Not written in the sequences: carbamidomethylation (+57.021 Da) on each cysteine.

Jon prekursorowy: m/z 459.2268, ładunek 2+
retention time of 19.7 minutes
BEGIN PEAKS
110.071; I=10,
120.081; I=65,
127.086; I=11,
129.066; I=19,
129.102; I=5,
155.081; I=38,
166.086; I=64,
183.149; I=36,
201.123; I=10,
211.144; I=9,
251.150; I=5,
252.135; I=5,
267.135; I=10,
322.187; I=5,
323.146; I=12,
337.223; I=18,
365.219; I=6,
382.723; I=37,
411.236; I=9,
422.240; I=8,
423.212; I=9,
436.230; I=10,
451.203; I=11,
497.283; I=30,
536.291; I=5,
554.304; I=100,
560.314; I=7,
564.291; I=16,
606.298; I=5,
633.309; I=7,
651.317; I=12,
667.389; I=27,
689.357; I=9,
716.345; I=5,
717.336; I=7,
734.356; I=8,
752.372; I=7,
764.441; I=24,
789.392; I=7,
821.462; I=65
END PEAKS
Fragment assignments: Imm-H 110.071, Imm-F 120.081, b2 129.066, y1 166.086, y2 267.135, internal AHL 322.187, internal NAH 323.146, a5 423.212, internal NAHL 436.230, b5 451.203, a6 536.291, b6 564.291, b7-H2O 633.309, b7 651.317, b8-H2O 734.356, b8 752.372, y7 789.392
Hits:
- GANAHLSTF 99%
Elemental formula: C40H60N12O13
Calculated monoisotopic mass: 916.4403 Da
Bond coverage: 5 of 8
Protein: Extended synaptotagmin 2 (Esyt2, A0ABK0L8J3)
Protein's organism: Rattus norvegicus
Observed mass: 916.439 Da
Order taken from the database: G1-A2, N3-H5

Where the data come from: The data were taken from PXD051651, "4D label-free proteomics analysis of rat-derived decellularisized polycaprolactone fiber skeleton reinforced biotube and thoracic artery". Sample source (organism): Rattus norvegicus. Experimental condition: material: decellularized polycaprolactone fiber reinforced biotube. Enzymatic digestion was performed using trypsin. MS/MS on Orbitrap Fusion, fragmentation by HCD.